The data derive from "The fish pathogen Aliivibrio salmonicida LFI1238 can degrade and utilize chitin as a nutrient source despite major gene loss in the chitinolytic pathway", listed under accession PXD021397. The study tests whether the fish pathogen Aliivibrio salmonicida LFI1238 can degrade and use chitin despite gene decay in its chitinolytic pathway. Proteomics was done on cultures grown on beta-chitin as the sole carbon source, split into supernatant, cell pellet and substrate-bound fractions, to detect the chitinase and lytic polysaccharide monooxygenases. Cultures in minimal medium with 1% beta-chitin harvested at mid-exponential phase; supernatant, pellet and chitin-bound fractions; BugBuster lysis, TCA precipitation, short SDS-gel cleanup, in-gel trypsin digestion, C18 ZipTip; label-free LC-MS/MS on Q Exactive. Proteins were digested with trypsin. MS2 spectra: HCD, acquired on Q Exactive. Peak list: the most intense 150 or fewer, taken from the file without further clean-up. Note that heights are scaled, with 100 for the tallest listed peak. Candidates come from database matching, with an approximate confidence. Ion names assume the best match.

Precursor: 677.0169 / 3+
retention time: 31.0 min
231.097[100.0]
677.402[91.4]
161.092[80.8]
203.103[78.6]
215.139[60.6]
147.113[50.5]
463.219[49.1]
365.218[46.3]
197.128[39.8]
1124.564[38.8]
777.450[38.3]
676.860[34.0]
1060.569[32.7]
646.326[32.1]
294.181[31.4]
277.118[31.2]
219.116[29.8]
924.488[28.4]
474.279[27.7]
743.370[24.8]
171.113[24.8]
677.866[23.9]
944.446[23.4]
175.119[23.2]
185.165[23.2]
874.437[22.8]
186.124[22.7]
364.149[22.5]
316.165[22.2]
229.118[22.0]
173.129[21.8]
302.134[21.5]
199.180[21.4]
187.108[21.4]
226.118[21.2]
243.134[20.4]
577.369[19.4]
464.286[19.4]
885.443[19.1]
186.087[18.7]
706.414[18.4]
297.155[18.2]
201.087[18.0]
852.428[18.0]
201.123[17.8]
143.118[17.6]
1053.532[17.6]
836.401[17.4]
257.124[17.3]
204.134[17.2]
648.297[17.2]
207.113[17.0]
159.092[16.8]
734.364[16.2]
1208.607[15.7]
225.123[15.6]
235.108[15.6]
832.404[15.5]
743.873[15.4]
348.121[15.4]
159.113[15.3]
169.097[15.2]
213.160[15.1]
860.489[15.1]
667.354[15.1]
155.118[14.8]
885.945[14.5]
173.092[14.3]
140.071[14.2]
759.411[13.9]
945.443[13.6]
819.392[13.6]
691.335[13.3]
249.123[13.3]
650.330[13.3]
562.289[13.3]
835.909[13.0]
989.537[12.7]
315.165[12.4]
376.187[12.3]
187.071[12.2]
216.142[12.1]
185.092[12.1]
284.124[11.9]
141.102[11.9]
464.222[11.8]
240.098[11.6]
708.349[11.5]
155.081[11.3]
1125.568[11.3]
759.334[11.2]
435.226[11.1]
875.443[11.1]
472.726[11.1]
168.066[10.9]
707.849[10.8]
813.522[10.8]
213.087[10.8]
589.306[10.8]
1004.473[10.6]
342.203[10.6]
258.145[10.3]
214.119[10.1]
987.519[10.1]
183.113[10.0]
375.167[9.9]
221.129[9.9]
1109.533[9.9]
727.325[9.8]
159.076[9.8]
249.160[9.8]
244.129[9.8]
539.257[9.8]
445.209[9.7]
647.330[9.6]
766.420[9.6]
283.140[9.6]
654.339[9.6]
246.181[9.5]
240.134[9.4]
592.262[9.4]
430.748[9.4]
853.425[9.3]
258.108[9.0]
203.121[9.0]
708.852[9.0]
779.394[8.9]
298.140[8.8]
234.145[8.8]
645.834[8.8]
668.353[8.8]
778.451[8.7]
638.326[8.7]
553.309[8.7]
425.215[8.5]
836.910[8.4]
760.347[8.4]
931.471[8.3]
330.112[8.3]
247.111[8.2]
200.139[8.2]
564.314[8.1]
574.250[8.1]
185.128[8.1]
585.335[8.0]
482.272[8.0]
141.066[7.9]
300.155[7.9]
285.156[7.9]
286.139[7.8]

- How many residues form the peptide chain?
  20 residues.

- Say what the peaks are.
  a(2) at 159.113, y(2) at 161.092, b(2)-H2O at 169.097, b(2) at 187.108, b(3)-H2O at 316.165, a(4) at 435.226, b(4)-H2O at 445.209, b(4) at 463.219, b(4) M+1 at 464.222, b(5) at 562.289, b(6) at 691.335, b(13)^2 at 707.849, b(13)^2 M+1 at 708.349, b(13)^2 M+2 at 708.852, b(14)-H2O^2 at 734.364, b(14)^2 at 743.370, b(14)^2 M+1 at 743.873, b(7) at 819.392, b(16)^2 at 835.909, b(17)^2 at 885.443, b(17)^2 M+1 at 885.945, b(9) at 1004.473

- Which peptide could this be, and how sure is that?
  VSFEVEQGQKGPQAANVVAA
Probability: 0.99